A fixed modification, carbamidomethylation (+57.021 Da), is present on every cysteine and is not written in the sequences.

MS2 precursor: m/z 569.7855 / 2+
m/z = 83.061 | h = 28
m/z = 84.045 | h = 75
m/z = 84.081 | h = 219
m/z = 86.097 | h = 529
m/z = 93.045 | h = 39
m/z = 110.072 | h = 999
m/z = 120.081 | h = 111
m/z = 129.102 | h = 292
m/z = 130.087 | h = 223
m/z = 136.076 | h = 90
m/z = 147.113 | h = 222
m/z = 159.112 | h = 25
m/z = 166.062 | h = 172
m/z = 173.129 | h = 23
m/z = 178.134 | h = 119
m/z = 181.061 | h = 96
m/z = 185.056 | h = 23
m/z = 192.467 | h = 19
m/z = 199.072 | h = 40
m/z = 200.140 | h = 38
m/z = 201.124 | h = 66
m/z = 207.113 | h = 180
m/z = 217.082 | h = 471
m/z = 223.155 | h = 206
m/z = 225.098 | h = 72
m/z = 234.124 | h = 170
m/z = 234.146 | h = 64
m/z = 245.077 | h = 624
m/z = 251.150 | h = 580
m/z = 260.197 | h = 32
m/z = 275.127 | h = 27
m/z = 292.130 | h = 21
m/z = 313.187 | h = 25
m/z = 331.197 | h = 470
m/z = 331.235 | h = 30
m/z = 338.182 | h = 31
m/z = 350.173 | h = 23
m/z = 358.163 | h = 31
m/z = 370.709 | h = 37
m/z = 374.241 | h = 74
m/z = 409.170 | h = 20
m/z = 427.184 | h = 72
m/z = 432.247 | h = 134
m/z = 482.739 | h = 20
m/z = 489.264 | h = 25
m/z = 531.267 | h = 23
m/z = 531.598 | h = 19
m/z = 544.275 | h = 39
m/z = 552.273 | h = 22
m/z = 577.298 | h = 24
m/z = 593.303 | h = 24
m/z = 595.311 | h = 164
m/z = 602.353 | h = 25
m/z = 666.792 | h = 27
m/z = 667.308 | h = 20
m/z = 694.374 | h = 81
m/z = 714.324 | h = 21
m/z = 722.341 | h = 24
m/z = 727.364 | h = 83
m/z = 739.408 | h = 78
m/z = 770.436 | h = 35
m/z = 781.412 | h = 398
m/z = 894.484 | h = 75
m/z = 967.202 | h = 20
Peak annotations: 84.045 -> immonium E-H2O, 84.081 -> immonium K-NH3, 86.097 -> immonium L/I, 129.102 -> y1-H2O, 130.087 -> y1-NH3, 136.076 -> immonium Y, 147.113 -> y1, 173.129 -> internal IS-CO, 201.124 -> internal IS, 217.082 -> a2, 234.146 -> y2, 245.077 -> b2, 313.187 -> y3-H2O, 331.197 -> y3, 350.173 -> internal SVY, 358.163 -> b3, 427.184 -> b4-H2O, 432.247 -> y4, 577.298 -> y5-H2O, 595.311 -> y5, 694.374 -> y6, 781.412 -> y7, 894.484 -> y8
Proposed peptide: DEISVYTPSK (confidence 0.99)
Calculated mass: 1137.5554 Da | Bonds covered: 8 of 9 | Stretches of unproven order: D1-E2

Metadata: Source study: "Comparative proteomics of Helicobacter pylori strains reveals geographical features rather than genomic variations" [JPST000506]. Digestion protease: trypsin.